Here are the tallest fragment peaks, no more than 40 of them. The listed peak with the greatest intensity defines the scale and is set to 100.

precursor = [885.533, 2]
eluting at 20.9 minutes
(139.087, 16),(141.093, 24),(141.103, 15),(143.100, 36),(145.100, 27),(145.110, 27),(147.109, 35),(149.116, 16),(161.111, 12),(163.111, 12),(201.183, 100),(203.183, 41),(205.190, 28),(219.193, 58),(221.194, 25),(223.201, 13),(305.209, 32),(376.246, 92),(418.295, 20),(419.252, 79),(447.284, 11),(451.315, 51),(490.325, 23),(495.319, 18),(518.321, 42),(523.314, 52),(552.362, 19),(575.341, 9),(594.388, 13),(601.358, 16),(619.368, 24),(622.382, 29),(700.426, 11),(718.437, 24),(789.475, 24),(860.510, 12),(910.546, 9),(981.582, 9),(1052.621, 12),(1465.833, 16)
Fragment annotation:
* 451.315 = y1+
* 552.362 = y2+
* 910.546 = y6+
* 981.582 = y7+
* 1052.621 = y8+
* 419.252 = b1+
* 518.321 = b2+
* 619.368 = b3+
* 718.437 = b4+
* 789.475 = b5+
* 860.510 = b6+
* 601.358 = b3-H2O+
* 700.426 = b4-H2O+
* 490.325 = a2+
* 305.209 = whole tag
Top hit: (itraq8)-NVTVAAGSTITK(itraq8), probability 0.99
Modifications: an iTRAQ 8-plex tag on the N-terminus and an iTRAQ 8-plex tag on K12
Formula: C63[13C]14H136N20[15N]2O24
Theoretical neutral mass: 1769.0508 Da
Explained intensity: 34%
Cleavages seen: 8 of 11
From protein: Bifunctional protein GlmU (glmU, B0JJ82)
Position in protein: 414-425
Species: Microcystis aeruginosa

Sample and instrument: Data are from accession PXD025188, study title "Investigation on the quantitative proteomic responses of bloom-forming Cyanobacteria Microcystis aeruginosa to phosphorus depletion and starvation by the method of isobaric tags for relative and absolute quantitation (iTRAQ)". Sample origin: Microcystis aeruginosa. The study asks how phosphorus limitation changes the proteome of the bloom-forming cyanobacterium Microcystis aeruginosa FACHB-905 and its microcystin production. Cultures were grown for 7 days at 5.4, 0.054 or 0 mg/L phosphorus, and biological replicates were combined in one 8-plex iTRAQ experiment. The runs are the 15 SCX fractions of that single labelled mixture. Protease used: trypsin. The instrument was Q Exactive HF, and the fragmentation method was HCD.